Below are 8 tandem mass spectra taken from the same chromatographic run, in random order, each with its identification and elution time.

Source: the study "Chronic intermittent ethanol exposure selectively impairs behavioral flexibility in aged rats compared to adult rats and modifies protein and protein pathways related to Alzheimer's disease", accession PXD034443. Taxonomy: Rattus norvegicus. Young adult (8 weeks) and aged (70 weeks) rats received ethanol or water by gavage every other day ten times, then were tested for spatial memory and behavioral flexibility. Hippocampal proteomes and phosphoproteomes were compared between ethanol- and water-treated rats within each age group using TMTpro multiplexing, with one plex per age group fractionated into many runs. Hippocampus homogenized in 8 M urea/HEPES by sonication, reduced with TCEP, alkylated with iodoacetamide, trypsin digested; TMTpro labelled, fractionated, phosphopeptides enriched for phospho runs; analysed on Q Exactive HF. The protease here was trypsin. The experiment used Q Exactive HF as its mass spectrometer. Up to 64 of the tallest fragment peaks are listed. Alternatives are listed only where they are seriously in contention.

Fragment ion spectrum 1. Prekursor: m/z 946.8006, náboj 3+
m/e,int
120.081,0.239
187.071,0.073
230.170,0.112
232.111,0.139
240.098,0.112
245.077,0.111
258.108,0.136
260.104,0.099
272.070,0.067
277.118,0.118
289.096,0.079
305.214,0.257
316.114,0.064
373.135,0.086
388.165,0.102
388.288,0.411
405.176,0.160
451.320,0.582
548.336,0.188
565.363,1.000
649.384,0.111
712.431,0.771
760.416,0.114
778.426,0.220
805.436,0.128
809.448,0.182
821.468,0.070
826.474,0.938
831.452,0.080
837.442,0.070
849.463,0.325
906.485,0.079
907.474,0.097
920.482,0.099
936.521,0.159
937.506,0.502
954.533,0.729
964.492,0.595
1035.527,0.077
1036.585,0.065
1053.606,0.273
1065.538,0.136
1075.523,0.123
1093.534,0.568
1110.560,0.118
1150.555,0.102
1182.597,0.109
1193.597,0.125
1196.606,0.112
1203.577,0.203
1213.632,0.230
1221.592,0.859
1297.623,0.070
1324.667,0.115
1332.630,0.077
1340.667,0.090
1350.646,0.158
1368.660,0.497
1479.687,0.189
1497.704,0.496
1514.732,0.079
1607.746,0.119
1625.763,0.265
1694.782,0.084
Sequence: ADETK[TMTpro]DEQFEQC[Carbamidomethyl]VQNFNK[TMTpro]
Assignment confidence: 0.99
Labelled peaks: 451.320 = y1+; 565.363 = y2+; 712.431 = y3+; 826.474 = y4+; 954.533 = y5+; 1053.606 = y6+; 1213.632 = y7+; 187.071 = b2+; 316.114 = b3+; 849.463 = b5+; 964.492 = b6+; 1093.534 = b7+; 1221.592 = b8+; 1368.660 = b9+; 1497.704 = b10+; 1625.763 = b11+; 548.336 = y2-NH3+; 809.448 = y4-NH3+; 937.506 = y5-NH3+; 1196.606 = y7-NH3+; 1324.667 = y8-NH3+; 831.452 = b5-H2O+; 1075.523 = b7-H2O+; 1203.577 = b8-H2O+; 1350.646 = b9-H2O+; 1479.687 = b10-H2O+; 1607.746 = b11-H2O+; 821.468 = a5+; 1065.538 = a7+; 1193.597 = a8+; 1340.667 = a9+; 232.111 = int(C[Carbamidomethyl]V-CO); 240.098 = int(EQ-H2O); 245.077 = int(DE); 258.108 = int(EQ); 260.104 = int(C[Carbamidomethyl]V); 277.118 = int(FE); 289.096 = int(QC[Carbamidomethyl]); 373.135 = int(DEQ); 388.165 = int(QC[Carbamidomethyl]V); 405.176 = int(EQF); 649.384 = int(TK[TMTpro]D); 778.426 = int(DETK[TMTpro]); 805.436 = int(K[TMTpro]DEQ); 120.081 = immonium F; 305.214 = tag ion
Elution time: 58.6 minutes

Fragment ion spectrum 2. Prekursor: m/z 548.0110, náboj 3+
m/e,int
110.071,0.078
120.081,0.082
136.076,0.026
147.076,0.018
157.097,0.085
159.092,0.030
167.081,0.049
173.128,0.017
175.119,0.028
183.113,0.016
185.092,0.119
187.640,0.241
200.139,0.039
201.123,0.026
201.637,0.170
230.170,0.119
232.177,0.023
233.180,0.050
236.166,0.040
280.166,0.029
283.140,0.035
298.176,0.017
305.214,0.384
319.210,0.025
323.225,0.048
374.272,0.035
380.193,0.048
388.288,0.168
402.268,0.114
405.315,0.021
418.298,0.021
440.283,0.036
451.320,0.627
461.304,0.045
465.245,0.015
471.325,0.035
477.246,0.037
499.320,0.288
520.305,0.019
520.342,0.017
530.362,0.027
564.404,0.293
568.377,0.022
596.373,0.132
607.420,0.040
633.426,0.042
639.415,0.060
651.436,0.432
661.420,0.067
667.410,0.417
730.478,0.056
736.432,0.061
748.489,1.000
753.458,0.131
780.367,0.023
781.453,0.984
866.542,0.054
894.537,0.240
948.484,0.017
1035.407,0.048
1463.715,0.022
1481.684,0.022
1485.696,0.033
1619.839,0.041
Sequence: [TMTpro]-PPPANLPSLK[TMTpro]
Assignment confidence: 0.99
Labelled peaks: 451.320 = y1+; 564.404 = y2+; 651.436 = y3+; 748.489 = y4+; 402.268 = b1+; 499.320 = b2+; 596.373 = b3+; 667.410 = b4+; 781.453 = b5+; 894.537 = b6+; 633.426 = y3-H2O+; 730.478 = y4-H2O+; 374.272 = a1+; 471.325 = a2+; 568.377 = a3+; 639.415 = a4+; 753.458 = a5+; 866.542 = a6+; 157.097 = int(PS-CO); 167.081 = int(PS-H2O); 173.128 = int(SL-CO); 183.113 = int(SL-H2O); 185.092 = int(PS); 201.123 = int(SL); 280.166 = int(LPS-H2O); 283.140 = int(PAN); 298.176 = int(LPS); 380.193 = int(PPAN); 305.214 = tag ion
Elution time: 67.0 minutes

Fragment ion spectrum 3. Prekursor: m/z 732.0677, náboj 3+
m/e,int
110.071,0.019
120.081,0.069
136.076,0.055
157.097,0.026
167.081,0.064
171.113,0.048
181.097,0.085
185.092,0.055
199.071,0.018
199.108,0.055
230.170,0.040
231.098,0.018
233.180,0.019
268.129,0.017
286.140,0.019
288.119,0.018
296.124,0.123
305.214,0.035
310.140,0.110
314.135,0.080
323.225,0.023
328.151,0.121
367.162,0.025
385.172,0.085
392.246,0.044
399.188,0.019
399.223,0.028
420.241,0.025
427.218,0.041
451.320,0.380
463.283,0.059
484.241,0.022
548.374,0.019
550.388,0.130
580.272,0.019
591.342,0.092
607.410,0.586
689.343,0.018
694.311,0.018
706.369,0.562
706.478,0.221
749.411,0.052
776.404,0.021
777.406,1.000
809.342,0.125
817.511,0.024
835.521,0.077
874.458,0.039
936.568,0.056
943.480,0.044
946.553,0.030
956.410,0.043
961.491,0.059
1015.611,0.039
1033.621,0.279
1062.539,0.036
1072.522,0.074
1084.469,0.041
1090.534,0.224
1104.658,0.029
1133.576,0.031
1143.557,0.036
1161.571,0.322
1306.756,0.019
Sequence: [TMTpro]-SAQDAPSEAPTEVGVK[TMTpro]
Assignment confidence: 0.99
Labelled peaks: 451.320 = y1+; 550.388 = y2+; 607.410 = y3+; 706.478 = y4+; 835.521 = y5+; 936.568 = y6+; 1033.621 = y7+; 1104.658 = y8+; 392.246 = b1+; 463.283 = b2+; 591.342 = b3+; 706.369 = b4+; 777.406 = b5+; 874.458 = b6+; 961.491 = b7+; 1090.534 = b8+; 1161.571 = b9+; 817.511 = y5-H2O+; 1015.611 = y7-H2O+; 689.343 = b4-NH3+; 943.480 = b7-H2O+; 1072.522 = b8-H2O+; 1143.557 = b9-H2O+; 749.411 = a5+; 1062.539 = a8+; 1133.576 = a9+; 157.097 = int(VG); 167.081 = int(PS-H2O); 171.113 = int(PT-CO); 181.097 = int(PT-H2O); 185.092 = int(PS); 199.108 = int(PT); 231.098 = int(TE); 268.129 = int(EVG-H2O); 286.140 = int(EVG); 288.119 = int(SEA); 296.124 = int(PSE-H2O); 310.140 = int(PTE-H2O); 314.135 = int(PSE); 328.151 = int(PTE); 385.172 = int(APSE); 399.188 = int(EAPT); 427.218 = int(PTEV); 484.241 = int(PTEVG); 305.214 = tag ion
Elution time: 49.4 minutes

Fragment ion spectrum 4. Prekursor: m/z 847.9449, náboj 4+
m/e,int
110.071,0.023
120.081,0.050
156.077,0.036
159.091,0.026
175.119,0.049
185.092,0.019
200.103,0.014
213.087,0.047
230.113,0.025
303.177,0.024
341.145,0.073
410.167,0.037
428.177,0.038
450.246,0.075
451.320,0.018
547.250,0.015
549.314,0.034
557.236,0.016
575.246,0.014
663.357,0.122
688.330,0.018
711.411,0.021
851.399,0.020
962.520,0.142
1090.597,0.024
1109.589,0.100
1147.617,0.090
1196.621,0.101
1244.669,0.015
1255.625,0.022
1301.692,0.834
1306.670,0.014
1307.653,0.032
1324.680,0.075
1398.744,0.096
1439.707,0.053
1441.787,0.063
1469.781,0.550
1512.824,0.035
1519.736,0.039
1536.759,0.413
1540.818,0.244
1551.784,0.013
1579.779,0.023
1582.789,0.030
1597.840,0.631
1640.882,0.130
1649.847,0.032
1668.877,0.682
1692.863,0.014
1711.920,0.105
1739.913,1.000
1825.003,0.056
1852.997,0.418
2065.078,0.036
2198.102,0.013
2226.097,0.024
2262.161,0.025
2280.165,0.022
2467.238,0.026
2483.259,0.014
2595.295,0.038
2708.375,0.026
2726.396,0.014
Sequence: [TMTpro]-SYRPGPGAGPGPAAGAALPDQSFLWNVFQR
Assignment confidence: 0.99
Labelled peaks: 175.119 = y1+; 303.177 = y2+; 450.246 = y3+; 549.314 = y4+; 663.357 = y5+; 1109.589 = y8+; 1196.621 = y9+; 1324.680 = y10+; 1439.707 = y11+; 1536.759 = y12+; 1649.847 = y13+; 711.411 = b3+; 1090.597 = b8+; 1147.617 = b9+; 1244.669 = b10+; 1301.692 = b11+; 1398.744 = b12+; 1469.781 = b13+; 1540.818 = b14+; 1597.840 = b15+; 1668.877 = b16+; 1739.913 = b17+; 1852.997 = b18+; 2065.078 = b20+; 2280.165 = b22+; 2726.396 = b25+; 1306.670 = y10-H2O+; 1307.653 = y10-NH3+; 1519.736 = y12-NH3+; 2262.161 = b22-H2O+; 2708.375 = b25-H2O+; 1441.787 = a13+; 1512.824 = a14+; 1640.882 = a16+; 1711.920 = a17+; 1825.003 = a18+; 185.092 = int(PD-CO); 200.103 = int(AAG); 213.087 = int(PD); 341.145 = int(PDQ); 428.177 = int(PDQS); 575.246 = int(PDQSF); 688.330 = int(PDQSFL); 120.081 = immonium F; 159.091 = immonium W
Elution time: 89.9 minutes

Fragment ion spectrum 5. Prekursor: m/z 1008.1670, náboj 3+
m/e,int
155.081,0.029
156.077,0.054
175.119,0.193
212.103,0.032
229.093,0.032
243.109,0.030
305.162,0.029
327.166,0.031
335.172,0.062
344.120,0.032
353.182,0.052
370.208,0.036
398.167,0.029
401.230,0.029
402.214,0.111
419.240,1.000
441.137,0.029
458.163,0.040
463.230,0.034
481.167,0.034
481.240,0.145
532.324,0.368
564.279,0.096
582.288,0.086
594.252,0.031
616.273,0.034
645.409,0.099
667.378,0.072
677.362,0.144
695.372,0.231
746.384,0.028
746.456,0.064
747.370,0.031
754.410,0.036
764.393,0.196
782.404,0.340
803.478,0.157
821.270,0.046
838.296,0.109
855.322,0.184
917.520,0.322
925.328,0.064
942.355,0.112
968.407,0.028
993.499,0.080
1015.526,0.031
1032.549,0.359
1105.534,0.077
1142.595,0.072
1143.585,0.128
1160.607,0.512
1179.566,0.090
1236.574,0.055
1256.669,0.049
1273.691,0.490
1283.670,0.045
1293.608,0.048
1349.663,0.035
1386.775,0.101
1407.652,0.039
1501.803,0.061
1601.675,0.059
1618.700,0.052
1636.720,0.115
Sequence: PGPTQTLSPNGENNNDIIQDNGTIIPFR
Assignment confidence: 0.99
Labelled peaks: 175.119 = y1+; 419.240 = y3+; 532.324 = y4+; 645.409 = y5+; 746.456 = y6+; 803.478 = y7+; 917.520 = y8+; 1032.549 = y9+; 1160.607 = y10+; 1273.691 = y11+; 1386.775 = y12+; 1501.803 = y13+; 155.081 = b2+; 353.182 = b4+; 481.240 = b5+; 582.288 = b6+; 695.372 = b7+; 782.404 = b8+; 993.499 = b10+; 1179.566 = b12+; 1293.608 = b13+; 1407.652 = b14+; 1636.720 = b16+; 305.162 = y2-NH3+; 401.230 = y3-H2O+; 402.214 = y3-NH3+; 1015.526 = y9-NH3+; 1142.595 = y10-H2O+; 1143.585 = y10-NH3+; 1256.669 = y11-NH3+; 335.172 = b4-H2O+; 463.230 = b5-H2O+; 564.279 = b6-H2O+; 677.362 = b7-H2O+; 764.393 = b8-H2O+; 1618.700 = b16-H2O+; 667.378 = a7+; 754.410 = a8+; 212.103 = int(PN); 229.093 = int(NN); 327.166 = int(PTQ); 344.120 = int(NND); 398.167 = int(PNGE); 458.163 = int(NNND)
Elution time: 81.4 minutes

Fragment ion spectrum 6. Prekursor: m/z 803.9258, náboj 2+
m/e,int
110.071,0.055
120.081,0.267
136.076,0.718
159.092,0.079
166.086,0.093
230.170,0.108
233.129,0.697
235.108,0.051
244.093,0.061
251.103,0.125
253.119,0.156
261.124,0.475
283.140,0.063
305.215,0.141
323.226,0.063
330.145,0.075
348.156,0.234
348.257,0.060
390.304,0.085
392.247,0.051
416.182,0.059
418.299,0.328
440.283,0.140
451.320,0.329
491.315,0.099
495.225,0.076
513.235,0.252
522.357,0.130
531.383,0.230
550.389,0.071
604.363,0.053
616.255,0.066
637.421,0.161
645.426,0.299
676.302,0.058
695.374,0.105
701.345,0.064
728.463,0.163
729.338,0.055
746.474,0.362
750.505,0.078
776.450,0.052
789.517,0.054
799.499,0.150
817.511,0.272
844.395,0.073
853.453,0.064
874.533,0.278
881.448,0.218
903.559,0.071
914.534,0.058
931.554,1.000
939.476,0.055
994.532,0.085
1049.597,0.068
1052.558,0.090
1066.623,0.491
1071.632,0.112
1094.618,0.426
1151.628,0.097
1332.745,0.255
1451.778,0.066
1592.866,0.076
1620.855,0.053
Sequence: [TMTpro]-LLNTAGGYPYSF
Assignment confidence: 0.99
Labelled peaks: 166.086 = y1+; 253.119 = y2+; 416.182 = y3+; 513.235 = y4+; 676.302 = y5+; 418.299 = b1+; 531.383 = b2+; 645.426 = b3+; 746.474 = b4+; 817.511 = b5+; 874.533 = b6+; 931.554 = b7+; 1094.618 = b8+; 235.108 = y2-H2O+; 495.225 = y4-H2O+; 728.463 = b4-H2O+; 799.499 = b5-H2O+; 914.534 = b7-NH3+; 390.304 = a1+; 789.517 = a5+; 903.559 = a7+; 1066.623 = a8+; 233.129 = int(YP-CO); 251.103 = int(YS); 261.124 = int(YP); 330.145 = int(PYS-H2O); 348.156 = int(PYS); 120.081 = immonium F; 136.076 = immonium Y; 305.215 = tag ion
Elution time: 96.8 minutes

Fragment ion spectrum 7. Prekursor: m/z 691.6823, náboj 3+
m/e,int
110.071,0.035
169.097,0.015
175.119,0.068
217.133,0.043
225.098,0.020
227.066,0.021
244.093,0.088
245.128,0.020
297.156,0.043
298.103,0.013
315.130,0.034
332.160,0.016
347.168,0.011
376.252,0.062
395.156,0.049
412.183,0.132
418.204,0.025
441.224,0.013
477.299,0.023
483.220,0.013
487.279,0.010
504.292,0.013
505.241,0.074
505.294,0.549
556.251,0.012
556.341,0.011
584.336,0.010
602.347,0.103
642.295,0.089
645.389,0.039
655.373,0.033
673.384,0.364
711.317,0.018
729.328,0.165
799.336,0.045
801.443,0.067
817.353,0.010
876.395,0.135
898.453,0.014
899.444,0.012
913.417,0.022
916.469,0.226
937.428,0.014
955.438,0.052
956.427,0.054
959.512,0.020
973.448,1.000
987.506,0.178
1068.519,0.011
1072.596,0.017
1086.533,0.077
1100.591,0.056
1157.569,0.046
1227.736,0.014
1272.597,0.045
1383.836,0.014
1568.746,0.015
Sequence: [TMTpro]-AEPAQN[Deamidated]ALPFSHSAGDR
Assignment confidence: 0.99
Labelled peaks: 175.119 = y1+; 347.168 = y3+; 418.204 = y4+; 505.241 = y5+; 642.295 = y6+; 729.328 = y7+; 876.395 = y8+; 973.448 = y9+; 1086.533 = y10+; 1157.569 = y11+; 1272.597 = y12+; 1568.746 = y15+; 376.252 = b1+; 505.294 = b2+; 602.347 = b3+; 673.384 = b4+; 801.443 = b5+; 916.469 = b6+; 987.506 = b7+; 1100.591 = b8+; 711.317 = y7-H2O+; 955.438 = y9-H2O+; 956.427 = y9-NH3+; 1068.519 = y10-H2O+; 487.279 = b2-H2O+; 584.336 = b3-H2O+; 655.373 = b4-H2O+; 898.453 = b6-H2O+; 899.444 = b6-NH3+; 477.299 = a2+; 645.389 = a4+; 959.512 = a7+; 1072.596 = a8+; 169.097 = int(PA); 217.133 = int(PF-CO); 225.098 = int(SH); 244.093 = int(QN[Deamidated]); 245.128 = int(PF); 297.156 = int(PAQ); 315.130 = int(AQN[Deamidated]); 332.160 = int(PFS); 412.183 = int(PAQN[Deamidated]); 483.220 = int(PAQN[Deamidated]A); 556.251 = int(PFSHS); 110.071 = immonium H
Elution time: 47.1 minutes

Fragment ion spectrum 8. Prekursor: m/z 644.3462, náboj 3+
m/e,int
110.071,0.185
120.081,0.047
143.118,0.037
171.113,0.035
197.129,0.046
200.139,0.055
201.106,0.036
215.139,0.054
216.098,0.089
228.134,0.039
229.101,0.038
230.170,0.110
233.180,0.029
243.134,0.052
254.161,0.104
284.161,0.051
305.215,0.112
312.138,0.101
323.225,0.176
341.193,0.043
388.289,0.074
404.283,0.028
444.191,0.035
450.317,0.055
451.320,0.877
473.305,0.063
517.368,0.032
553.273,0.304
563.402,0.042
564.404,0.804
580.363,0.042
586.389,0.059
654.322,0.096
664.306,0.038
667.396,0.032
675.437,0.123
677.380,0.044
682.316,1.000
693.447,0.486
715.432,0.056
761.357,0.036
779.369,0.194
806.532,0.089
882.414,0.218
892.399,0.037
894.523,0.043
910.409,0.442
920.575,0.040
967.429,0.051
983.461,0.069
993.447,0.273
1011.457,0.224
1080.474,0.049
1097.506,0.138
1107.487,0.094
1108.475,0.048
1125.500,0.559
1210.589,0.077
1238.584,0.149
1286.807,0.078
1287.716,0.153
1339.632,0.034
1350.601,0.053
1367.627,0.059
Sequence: RPSPDEPMTNLELK[TMTpro]
Assignment confidence: 0.99
Labelled peaks: 451.320 = y1+; 564.404 = y2+; 693.447 = y3+; 806.532 = y4+; 920.575 = y5+; 254.161 = b2+; 341.193 = b3+; 553.273 = b5+; 682.316 = b6+; 779.369 = b7+; 910.409 = b8+; 1011.457 = b9+; 1125.500 = b10+; 1238.584 = b11+; 1367.627 = b12+; 675.437 = y3-H2O+; 664.306 = b6-H2O+; 761.357 = b7-H2O+; 892.399 = b8-H2O+; 993.447 = b9-H2O+; 1107.487 = b10-H2O+; 1108.475 = b10-NH3+; 1350.601 = b12-NH3+; 654.322 = a6+; 882.414 = a8+; 983.461 = a9+; 1097.506 = a10+; 1210.589 = a11+; 1339.632 = a12+; 200.139 = int(NL-CO); 201.106 = int(PM-CO); 215.139 = int(LE-CO); 216.098 = int(TN); 228.134 = int(NL); 229.101 = int(PM); 243.134 = int(LE); 444.191 = int(PMTN); 305.215 = tag ion
Elution time: 50.7 minutes